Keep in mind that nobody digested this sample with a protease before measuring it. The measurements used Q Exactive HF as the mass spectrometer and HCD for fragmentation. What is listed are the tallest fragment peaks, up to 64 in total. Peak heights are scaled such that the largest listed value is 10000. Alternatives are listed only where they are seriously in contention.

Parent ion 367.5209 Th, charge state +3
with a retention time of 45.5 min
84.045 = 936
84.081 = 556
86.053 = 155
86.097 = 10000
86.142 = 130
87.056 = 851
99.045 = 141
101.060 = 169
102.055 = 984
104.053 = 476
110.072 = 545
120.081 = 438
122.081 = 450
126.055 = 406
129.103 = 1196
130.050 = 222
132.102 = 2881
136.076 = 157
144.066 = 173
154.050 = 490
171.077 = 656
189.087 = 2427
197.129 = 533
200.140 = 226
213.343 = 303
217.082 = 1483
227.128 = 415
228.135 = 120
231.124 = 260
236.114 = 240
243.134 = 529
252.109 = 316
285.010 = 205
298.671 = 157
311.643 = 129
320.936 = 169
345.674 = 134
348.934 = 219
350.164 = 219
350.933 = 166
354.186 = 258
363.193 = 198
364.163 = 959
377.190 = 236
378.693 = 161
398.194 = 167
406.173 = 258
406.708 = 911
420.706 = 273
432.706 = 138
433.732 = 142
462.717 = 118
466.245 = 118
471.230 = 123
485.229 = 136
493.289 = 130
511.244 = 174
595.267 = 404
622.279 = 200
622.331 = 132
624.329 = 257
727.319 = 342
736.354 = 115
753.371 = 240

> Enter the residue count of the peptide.
Residue count: 9.

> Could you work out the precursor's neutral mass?
Multiplying (m/z − 1.00728) by 3 gives a neutral mass of 1099.541 Da.

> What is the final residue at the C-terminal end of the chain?
Leucine or isoleucine, written L/I.

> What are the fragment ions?
imm(E-H2O) 84.045; imm(K-NH3) 84.081; imm(L/I) 86.097; imm(N) 87.056; imm(E) 102.055; imm(M) 104.053; imm(H) 110.072; y1 132.102; a2 189.087; NL-CO internal 200.140; b2 217.082; NL internal 228.135; y2-H2O 243.134; HN internal 252.109; b6++ 364.163; b7++ 420.706; y7-H2O++ 433.732; b8++ 485.229; KHNL internal 493.289; MKHN internal 511.244; b5-H2O 595.267; b6 727.319

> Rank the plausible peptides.
SEMKHNLEL - probable, 95%

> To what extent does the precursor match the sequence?
Using the theoretical m/z of 367.5183, one obtains an error of +7.0 ppm.

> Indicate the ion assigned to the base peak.
m/z 86.097 corresponds to imm(L/I), i.e. the immonium ion of leucine or isoleucine.